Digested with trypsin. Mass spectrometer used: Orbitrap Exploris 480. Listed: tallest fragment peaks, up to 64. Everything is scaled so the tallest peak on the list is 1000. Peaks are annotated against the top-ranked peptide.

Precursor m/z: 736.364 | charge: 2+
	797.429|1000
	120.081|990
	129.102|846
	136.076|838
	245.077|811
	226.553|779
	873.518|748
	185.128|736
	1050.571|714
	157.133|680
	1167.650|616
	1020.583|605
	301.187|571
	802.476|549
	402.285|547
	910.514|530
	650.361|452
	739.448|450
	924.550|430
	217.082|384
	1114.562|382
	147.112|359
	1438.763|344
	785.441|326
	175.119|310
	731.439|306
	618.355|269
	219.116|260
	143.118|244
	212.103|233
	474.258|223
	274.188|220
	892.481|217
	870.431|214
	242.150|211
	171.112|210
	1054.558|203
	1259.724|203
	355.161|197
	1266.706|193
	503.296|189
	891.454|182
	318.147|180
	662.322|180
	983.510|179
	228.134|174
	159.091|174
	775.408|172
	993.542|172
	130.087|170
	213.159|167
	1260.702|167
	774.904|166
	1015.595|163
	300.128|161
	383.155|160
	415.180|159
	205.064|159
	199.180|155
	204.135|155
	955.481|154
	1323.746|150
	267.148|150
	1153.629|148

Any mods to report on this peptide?
Yes, the peptide has oxidation on M5.

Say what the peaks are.
120.08: F immonium, 175.12: y1, 217.08: a2, 245.08: b2, 274.19: y2, 318.15: int. IGM(+15.99), 415.18: b4, 503.30: y4, 650.36: y5, 797.43: y6, 910.51: y7, 1050.57: y9-64, 1114.56: y9

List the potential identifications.
DEIGM(+15.99)IFFTQVR
How sure: secure, 99%

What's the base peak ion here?
m/z 797.429 represents y6, namely the last 6 residues (FFTQVR), charge 1+.

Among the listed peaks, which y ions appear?
y1, y2, y4, y5, y6, y7 and y9.

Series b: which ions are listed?
b2 and b4.